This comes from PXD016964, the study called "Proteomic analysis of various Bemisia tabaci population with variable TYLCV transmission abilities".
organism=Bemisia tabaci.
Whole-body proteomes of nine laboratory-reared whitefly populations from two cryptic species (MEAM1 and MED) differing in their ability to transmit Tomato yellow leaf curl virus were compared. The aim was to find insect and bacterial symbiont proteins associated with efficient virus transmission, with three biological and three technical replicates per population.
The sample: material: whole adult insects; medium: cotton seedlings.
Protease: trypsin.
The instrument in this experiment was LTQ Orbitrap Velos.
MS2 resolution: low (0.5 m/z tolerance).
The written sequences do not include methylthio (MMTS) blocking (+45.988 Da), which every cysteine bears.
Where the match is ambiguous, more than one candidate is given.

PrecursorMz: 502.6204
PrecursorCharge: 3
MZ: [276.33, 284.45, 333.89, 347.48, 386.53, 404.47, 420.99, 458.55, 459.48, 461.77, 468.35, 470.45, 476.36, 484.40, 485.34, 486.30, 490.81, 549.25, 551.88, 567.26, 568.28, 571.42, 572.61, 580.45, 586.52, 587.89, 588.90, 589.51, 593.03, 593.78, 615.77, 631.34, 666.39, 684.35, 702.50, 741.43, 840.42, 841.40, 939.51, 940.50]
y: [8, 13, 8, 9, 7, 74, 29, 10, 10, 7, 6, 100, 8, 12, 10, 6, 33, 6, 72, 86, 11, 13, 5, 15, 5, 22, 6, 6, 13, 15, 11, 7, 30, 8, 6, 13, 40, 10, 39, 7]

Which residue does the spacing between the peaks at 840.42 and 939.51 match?
The gap is 99.09, which matches valine (V), residue mass 99.07.

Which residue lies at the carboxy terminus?
Residue: arginine (R).

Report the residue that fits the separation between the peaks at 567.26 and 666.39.
The residue mass of valine (V) is 99.07, which matches the gap of 99.13.

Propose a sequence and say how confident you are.
WSALILGVVYGATR, almost certain, 99%

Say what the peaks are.
ion	m/z
y2+	276.33
y5++	284.45
y6++	333.89
y3+	347.48
y4+	404.47
b8++	420.99
y9++	468.35
b9++	470.45
y5-H2O+	549.25
b10++	551.88
y5+	567.26
y5+ iso1	568.28
b5+	571.42
b5+ iso1	572.61
b11++	580.45
b12++	615.77
y6+	666.39
b6+	684.35
b7+	741.43
b8+	840.42
b8+ iso1	841.40
b9+	939.51
b9+ iso1	940.50

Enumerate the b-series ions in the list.
b5, b6, b7, b8, b9, b10, b11 and b12.

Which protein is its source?
ATP synthase F(0) complex subunit e, mitochondrial (BEMITA_LOCUS2556, A0A9P0A2S6), residues 28 to 41.

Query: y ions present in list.
y2, y3, y4, y5, y6 and y9.